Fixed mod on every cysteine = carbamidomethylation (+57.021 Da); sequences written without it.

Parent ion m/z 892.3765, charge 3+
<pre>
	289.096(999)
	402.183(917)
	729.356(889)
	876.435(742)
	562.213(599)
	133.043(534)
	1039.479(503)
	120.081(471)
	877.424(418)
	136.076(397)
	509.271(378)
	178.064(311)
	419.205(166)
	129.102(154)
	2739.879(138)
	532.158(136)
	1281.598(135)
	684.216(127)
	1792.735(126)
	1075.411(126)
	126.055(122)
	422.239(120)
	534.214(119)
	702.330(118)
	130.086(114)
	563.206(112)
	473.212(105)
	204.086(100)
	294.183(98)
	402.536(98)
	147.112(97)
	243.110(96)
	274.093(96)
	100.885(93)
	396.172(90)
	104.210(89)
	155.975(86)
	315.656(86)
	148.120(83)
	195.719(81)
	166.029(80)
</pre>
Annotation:
mz,ion
147.11,y1
294.18,y2
422.24,y4
509.27,y5
729.36,y7
876.44,y8
1039.48,y9
1281.60,y11
289.10,b2
402.18,b3
562.21,b4
129.10,y1-18
130.09,y1-17
133.04,a1
534.21,a4
243.11,int(NQ)
120.08,imm. F
136.08,imm. Y
Putative IDs:
1. CQLCPGCGCSTLNQYFGYSGAFK (0.99)
PTMs: only the fixed ones
Monoisotopic mass: 2674.1073 Da
Mass error: +0.1 ppm
Share of listed intensity explained: 71%
Protein match: Serotransferrin (TF, P02787)
Position in protein: 190-212
Protein's organism: Homo sapiens
Measured neutral mass: 2674.108 Da

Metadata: The sample under study is from Homo sapiens. The sample: material: cerebrospinal fluid; method: label-free nanoLC-MS/MS, Q Exactive DDA Top12. The spectra were recorded with HCD fragmentation.